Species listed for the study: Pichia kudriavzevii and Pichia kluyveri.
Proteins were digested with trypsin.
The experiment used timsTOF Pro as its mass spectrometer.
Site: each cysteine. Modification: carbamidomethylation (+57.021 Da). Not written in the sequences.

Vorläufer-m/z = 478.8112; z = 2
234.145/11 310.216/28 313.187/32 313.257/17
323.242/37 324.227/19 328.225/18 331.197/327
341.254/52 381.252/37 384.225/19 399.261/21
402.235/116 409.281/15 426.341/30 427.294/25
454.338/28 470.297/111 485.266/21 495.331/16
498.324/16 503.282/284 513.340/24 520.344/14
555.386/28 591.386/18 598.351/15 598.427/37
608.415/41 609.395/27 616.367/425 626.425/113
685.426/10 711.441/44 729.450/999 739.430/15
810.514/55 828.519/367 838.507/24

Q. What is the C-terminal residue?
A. Lysine, i.e. K.

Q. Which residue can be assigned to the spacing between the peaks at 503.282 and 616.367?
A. Observed difference: 113.085. Matching residue: leucine or isoleucine (L/I). Residue mass: 113.084.

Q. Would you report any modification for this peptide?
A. No reportable modification.

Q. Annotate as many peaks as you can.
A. 234.145 = y2, 331.197 = y3, 402.235 = y4, 503.282 = y5, 616.367 = y6, 729.450 = y7, 828.519 = y8, 341.254 = b3, 454.338 = b4, 555.386 = b5, 626.425 = b6, 810.514 = b8, 313.187 = y3-18, 384.225 = y4-18, 598.351 = y6-18, 711.441 = y7-18, 323.242 = b3-18, 324.227 = b3-17, 608.415 = b6-18, 609.395 = b6-17, 313.257 = a3, 426.341 = a4, 598.427 = a6, 470.297 = precursor-17(2+), 328.225 = int(IIT), 399.261 = int(IITA), 427.294 = int(VIIT)

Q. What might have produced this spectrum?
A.
* KVIITAPSK (prob. 99%)

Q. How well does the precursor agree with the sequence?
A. Calculated m/z 478.8106 implies an error of +1.3 ppm.

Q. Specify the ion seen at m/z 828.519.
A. The peak at m/z 828.519 is y8: the last 8 residues (VIITAPSK), charge 1+.